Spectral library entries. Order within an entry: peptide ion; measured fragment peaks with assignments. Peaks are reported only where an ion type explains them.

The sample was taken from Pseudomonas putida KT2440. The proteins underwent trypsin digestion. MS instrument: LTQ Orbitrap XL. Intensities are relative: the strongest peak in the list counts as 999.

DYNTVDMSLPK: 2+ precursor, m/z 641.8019
251.10/999 "a2"
244.17/539 "y2"
129.10/402 "y1-H2O"
136.08/238 "immonium Y"
690.35/234 "y6"
789.42/167 "y7"
279.10/138 "b2"
1004.50/135 "y9"
890.46/116 "y8"
147.11/91 "y1"
104.05/83 "immonium M"
987.48/77 "y9-NH3"
216.10/52 "internal NT"
226.15/49 "y2-H2O"
494.25/44 "y9-NH3 2+"
493.75/21 "y9-H2O 2+"
130.09/20 "y1-NH3"
Reliability: 99%